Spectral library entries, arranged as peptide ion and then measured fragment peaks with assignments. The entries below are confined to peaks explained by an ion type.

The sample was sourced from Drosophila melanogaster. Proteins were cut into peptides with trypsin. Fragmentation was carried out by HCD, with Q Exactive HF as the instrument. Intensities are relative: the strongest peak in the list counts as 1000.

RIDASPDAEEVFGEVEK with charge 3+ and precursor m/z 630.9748
(708.358 1000) [y6]
(755.371 976) [b7]
(1084.491 798) [b10]
(543.290 763) [b5]
(826.409 653) [b8]
(561.288 637) [y5]
(955.448 496) [b9]
(807.430 421) [y7]
(936.471 332) [y8]
(213.087 173) [int(PD)]
(525.280 158) [b5-H2O]
(334.141 152) [int(FGE)]
(1183.560 146) [b11]
(375.225 142) [y3]
(276.156 139) [y2]
(433.210 123) [int(EVFG)]
(147.113 115) [y1]
(1065.515 109) [y9]
(259.093 105) [int(EE)]
(1056.491 104) [a10]
(201.087 101) [int(AE)]
(258.145 93) [y2-H2O]
(229.118 91) [int(ID)]
(456.261 87) [b4]
(385.220 85) [b3]
(187.072 81) [int(DA)]
(201.123 79) [int(ID-CO)]
(413.166 77) [int(PDAE)]
(413.707 74) [b8²⁺]
(504.270 72) [y4]
(284.126 68) [int(PDA)]
(1155.565 63) [a11]
Confidence in the match: almost certain

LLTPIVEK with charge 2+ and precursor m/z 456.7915
(86.097 1000) [Imm-L/I]
(199.181 527) [a2]
(686.410 339) [y6]
(227.176 301) [b2]
(585.362 275) [y5]
(72.082 232) [Imm-V]
(375.224 157) [y3]
(74.061 104) [Imm-T]
(312.192 86) [int(LTP)]
(147.113 85) [y1]
(215.140 75) [int(LT)]
(276.156 72) [y2]
(411.262 69) [int(TPIV)]
(70.066 68) [Imm-P]
(183.150 53) [int(PI-CO)]
(129.103 53) [y1-H2O]
(211.144 52) [int(PI)]
(488.312 51) [y4]
(258.146 50) [y2-H2O]
(439.257 48) [int(PIVE)]
(310.212 47) [b3-H2O]
Confidence in the match: almost certain